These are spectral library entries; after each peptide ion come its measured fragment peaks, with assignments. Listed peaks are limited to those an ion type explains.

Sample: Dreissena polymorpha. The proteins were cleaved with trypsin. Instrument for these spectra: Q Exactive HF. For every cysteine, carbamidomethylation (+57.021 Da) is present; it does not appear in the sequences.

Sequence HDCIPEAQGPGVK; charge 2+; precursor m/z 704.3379
<peaks>
	110.072; 1.000 "imm(H)"
	129.102; 0.198 "y1-H2O"
	130.087; 0.055 "y1-NH3"
	133.043; 0.047 "imm(C(cam))"
	147.113; 0.143 "y1"
	212.104; 0.040 "internal GPG"
	246.181; 0.049 "y2"
	253.093; 0.597 "b2"
	276.065; 0.052 "internal DC"
	395.113; 0.056 "b3-H2O"
	400.255; 0.246 "y4"
	413.122; 0.343 "b3"
	457.278; 0.300 "y5"
	498.209; 0.180 "a4"
	526.209; 0.217 "b4"
	568.311; 0.044 "y6-NH3"
	656.373; 0.148 "y7"
	823.346; 0.037 "b7"
	865.448; 0.038 "y9-NH3"
	882.467; 0.694 "y9"
	995.550; 0.042 "y10"
	1008.418; 0.039 "b9"
	1155.581; 0.055 "y11"
	1270.604; 0.189 "y12"
</peaks>
Confidence: very strong

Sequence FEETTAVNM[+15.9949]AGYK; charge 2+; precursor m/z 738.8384
<peaks>
	102.055; 0.154 "imm(E)"
	120.081; 1.000 "imm(F)"
	129.102; 0.356 "y1-H2O"
	130.086; 0.075 "y1-NH3"
	136.076; 0.151 "imm(Y)"
	147.113; 0.071 "y1"
	249.124; 0.668 "a2"
	277.118; 0.579 "b2"
	406.158; 0.047 "b3"
	438.235; 0.055 "y4"
	585.270; 0.057 "y5"
	635.314; 0.085 "y6-CH4SO"
	798.379; 0.146 "y7"
	805.415; 0.181 "y8-CH4SO"
	869.418; 0.091 "y8"
	906.465; 0.080 "y9-CH4SO"
	970.466; 0.078 "y9"
	1007.514; 0.082 "y10-CH4SO"
	1071.522; 0.067 "y10"
	1136.556; 0.085 "y11-CH4SO"
</peaks>
Confidence: very strong